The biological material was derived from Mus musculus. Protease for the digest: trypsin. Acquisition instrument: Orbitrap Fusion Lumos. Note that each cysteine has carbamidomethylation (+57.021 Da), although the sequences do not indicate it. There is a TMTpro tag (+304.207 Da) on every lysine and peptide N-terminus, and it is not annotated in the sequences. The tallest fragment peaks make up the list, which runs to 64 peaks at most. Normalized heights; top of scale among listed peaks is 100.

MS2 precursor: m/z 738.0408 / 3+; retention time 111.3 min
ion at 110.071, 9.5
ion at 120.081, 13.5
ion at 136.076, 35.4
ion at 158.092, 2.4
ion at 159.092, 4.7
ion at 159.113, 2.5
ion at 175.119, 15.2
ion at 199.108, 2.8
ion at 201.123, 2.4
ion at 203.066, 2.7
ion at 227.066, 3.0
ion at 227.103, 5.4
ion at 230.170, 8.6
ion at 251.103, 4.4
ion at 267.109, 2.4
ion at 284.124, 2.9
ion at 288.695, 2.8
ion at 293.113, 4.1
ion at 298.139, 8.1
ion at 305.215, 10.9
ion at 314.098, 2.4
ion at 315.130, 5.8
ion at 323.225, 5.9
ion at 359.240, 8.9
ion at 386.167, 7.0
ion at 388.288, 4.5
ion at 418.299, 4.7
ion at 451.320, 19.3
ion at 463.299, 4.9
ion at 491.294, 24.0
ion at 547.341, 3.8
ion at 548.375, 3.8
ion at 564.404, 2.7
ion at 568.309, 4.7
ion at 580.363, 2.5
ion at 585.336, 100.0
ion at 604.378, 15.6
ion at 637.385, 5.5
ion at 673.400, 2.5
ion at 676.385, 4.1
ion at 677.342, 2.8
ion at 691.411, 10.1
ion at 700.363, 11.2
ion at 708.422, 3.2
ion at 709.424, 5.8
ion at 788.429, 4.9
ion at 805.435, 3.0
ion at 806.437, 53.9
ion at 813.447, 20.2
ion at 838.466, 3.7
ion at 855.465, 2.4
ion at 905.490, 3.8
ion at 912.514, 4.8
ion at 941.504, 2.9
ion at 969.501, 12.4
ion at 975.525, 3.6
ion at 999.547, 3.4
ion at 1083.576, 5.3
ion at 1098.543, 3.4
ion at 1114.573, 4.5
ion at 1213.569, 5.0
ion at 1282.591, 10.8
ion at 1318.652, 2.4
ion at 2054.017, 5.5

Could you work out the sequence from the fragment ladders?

Precursor m/z = 738.0408, charge = 3+, neutral mass = 2211.101 Da.

y ions: C-terminus first, starting mass water plus a proton (19.018):
y1 175.119: +156.101 = R
y3 359.240: +184.121 = a gap that fits A + L/I (order open)
y5 585.336: +226.096 = a gap that fits E + P (order open)
y6 700.363: +115.027 = D
y7 813.447: +113.084 = L/I
y8 912.514: +99.067 = V
y9 999.547: +87.033 = S
y10 1114.573: +115.026 = D
The gap from the last y ion to the whole peptide (MH+) is 1097.53, which corresponds to a gap (residues unknown)

Reading from the N-terminal end, the b series starts at a proton (1.007):
b1 491.294: +490.287 = W with the terminal +304.21
b2 604.378: +113.084 = L/I
b3 691.411: +87.033 = S
b4 806.437: +115.026 = D
b5 969.501: +163.064 = Y
b6 1098.543: +129.042 = E
b7 1213.569: +115.026 = D

Reading, N- to C-terminus: WLSDYEDSVLD<226.096><184.121>R (unresolved stretches are given as masses). Each L may be isoleucine.

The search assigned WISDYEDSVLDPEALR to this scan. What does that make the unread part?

226.096 = PE (calculated 226.095)
184.121 = AL (calculated 184.121)
Calculated mass 2211.102 Da; observed 2211.101 Da.

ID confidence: high, 99%
Fragment matches: {"136.076": "Y immonium", "158.092": "y1-NH3", "159.092": "W immonium", "175.119": "y1", "199.108": "int. PE-CO", "201.123": "int. IS", "203.066": "int. SD", "227.103": "int. PE", "293.113": "int. YE", "298.139": "int. PEA", "305.215": "whole tag", "359.240": "y3", "463.299": "a1", "491.294": "b1", "568.309": "y5-NH3", "585.336": "y5", "604.378": "b2", "673.400": "b3-H2O", "691.411": "b3", "700.363": "y6", "788.429": "b4-H2O", "806.437": "b4", "813.447": "y7", "912.514": "y8", "941.504": "a5", "969.501": "b5", "999.547": "y9", "1098.543": "b6", "1114.573": "y10", "1213.569": "b7", "1282.591": "b8-H2O"}